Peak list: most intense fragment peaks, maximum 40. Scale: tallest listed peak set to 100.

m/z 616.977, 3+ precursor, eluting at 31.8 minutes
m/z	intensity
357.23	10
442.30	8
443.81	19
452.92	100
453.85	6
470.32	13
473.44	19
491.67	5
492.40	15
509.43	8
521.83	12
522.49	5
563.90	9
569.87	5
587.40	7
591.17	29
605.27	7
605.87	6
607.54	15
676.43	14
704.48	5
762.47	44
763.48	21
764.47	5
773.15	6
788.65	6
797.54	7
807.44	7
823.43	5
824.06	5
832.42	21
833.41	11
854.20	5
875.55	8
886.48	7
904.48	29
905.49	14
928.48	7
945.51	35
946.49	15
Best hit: AALGEEFNLPMGTNVTGK (prob. 90%)
Monoisotopic mass: 1847.9087 Da
Backbone bonds with an ion: 9 of 17
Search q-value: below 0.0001
Measured neutral mass: 1847.909 Da
Residues whose order the peaks leave open: G4-E5, E6-N8, G12-V15, G17-K18
Peak annotations: {"y7": 676.43, "y8": 807.44, "y9": 904.48, "y9^2": 452.92, "y10^2": 509.43, "y13^2": 704.48, "y15^2": 797.54, "y16^2": 854.20, "b5": 442.30, "b8": 832.42, "b9": 945.51, "b9^2": 473.44, "b10^2": 521.83, "b11^2": 587.40, "b15^2": 773.15, "b16^2": 823.43, "y9-H2O": 886.48, "y9-H2O^2": 443.81, "b9-NH3": 928.48, "b8 M+1": 833.41, "y9 M+1": 905.49, "b9 M+1": 946.49}

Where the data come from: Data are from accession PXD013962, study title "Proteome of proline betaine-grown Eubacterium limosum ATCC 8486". Derived from Eubacterium limosum. The sample: strain: ATCC 8486; material: cells; medium: defined medium with 50 mM proline betaine; treatment: growth substrate proline betaine. Protein digestion was performed with trypsin. Mass spectrometer used: Orbitrap Fusion. Expect fragment mass errors of up to 0.5 m/z.